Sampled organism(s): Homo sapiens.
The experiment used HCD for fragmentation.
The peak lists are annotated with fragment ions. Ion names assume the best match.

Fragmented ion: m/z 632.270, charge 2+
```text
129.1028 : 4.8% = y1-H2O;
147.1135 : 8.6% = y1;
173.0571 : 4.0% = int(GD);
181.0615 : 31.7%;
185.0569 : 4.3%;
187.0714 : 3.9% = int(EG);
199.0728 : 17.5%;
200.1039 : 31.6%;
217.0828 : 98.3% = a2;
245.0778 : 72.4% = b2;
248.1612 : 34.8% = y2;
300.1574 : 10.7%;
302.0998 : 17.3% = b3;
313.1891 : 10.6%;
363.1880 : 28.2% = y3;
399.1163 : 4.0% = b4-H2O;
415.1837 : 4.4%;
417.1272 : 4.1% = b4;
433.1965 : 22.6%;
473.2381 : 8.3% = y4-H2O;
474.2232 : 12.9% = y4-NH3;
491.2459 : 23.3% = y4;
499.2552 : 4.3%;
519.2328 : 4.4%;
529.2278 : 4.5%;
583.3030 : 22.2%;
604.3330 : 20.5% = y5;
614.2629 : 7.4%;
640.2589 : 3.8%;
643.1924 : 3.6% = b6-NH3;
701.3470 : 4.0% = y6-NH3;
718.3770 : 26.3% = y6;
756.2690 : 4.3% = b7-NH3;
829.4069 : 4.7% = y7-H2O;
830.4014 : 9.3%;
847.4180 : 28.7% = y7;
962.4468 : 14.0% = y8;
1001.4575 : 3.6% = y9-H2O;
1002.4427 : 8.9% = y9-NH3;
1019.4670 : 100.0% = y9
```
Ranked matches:
- DEGDENLQDTK: 99%
PTMs: none
Molecular formula: C49H78N14O25
Calculated mass: 1262.5263 Da
Backbone bonds with an ion: 9 of 10
Source protein: Transcription factor 4 (TCF4, P15884)
Location: 517-527
Order not shown by the fragments: D1-E2